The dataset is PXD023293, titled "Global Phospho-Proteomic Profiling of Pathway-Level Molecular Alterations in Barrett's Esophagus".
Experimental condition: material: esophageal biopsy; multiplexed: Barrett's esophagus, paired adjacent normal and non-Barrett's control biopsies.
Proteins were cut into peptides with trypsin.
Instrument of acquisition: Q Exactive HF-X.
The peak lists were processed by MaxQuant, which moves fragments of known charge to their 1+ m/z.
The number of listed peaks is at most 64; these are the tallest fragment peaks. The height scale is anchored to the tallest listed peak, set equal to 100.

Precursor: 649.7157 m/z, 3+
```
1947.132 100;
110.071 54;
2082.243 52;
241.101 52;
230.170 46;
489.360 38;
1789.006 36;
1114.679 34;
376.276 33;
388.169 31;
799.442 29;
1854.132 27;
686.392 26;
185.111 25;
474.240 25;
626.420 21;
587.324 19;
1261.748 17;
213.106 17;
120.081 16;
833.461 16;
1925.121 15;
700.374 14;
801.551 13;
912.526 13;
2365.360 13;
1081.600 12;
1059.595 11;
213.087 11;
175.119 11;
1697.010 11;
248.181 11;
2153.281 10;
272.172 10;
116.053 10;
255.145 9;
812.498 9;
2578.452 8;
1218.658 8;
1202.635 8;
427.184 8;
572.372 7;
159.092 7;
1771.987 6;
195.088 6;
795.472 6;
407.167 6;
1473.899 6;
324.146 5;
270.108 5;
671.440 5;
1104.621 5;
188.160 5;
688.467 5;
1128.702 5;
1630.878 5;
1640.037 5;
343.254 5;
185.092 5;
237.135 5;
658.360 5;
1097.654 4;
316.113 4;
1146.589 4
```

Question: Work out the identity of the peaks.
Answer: 175.119: y1+ +R | 688.467: y4+ +VGK(tmt) | 801.551: y5+ +I | 1114.679: y8+ +PSE | 1261.748: y9+ +F | 1473.899: y11+ +LV | 474.240: b2+ +(tmt)-ED | 587.324: b3+ +L | 686.392: b4+ +V | 833.461: b5+ +F | 1146.589: b8+ +PSE | 572.372: y3-NH3+ | 671.440: y4-NH3+ | 1097.654: y8-NH3+ | 1947.132: prec+ | 120.081: imm F | 230.170: intact tag

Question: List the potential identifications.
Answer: (tmt)-EDLVFPSEIVGK(tmt)R 99%

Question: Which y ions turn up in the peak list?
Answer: y1, y4, y5, y8, y9 and y11.